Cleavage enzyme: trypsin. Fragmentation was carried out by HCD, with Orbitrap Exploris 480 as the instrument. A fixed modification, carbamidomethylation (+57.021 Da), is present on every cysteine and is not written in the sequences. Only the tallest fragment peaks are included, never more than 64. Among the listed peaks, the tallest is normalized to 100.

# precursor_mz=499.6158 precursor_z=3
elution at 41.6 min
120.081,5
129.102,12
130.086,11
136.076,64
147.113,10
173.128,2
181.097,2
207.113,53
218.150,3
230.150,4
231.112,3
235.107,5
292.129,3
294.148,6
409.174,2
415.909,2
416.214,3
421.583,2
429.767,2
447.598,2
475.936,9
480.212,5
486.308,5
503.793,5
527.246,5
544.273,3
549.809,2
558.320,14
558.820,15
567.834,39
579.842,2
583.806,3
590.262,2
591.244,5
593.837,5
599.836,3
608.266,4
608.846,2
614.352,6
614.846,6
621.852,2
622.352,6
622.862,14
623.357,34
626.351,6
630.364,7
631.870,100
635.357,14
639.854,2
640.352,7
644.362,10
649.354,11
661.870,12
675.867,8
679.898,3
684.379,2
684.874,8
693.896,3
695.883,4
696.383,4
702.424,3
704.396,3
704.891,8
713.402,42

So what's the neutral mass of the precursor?
Taking the proton mass 1.00728 off the m/z and then multiplying by 3 gives 1495.826 Da.

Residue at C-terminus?
Lysine (K)

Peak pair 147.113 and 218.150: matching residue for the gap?
The gap equals 71.037 and corresponds to alanine (A), which has a residue mass of 71.037.

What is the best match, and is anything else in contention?
1. AYQYLRGARSIAK (99%)

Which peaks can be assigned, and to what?
129.102 y1-H2O
130.086 y1-NH3
136.076 immonium Y
147.113 y1
207.113 a2
218.150 y2
235.107 b2
292.129 int YQ
421.583 y11 3+
429.767 y8 2+
475.936 y12 3+
486.308 y9 2+
583.806 b10 2+
622.862 y11-H2O 2+
623.357 y11-NH3 2+
631.870 y11 2+
640.352 b11 2+
675.867 b12 2+
702.424 y7
704.396 y12-H2O 2+
704.891 y12-NH3 2+
713.402 y12 2+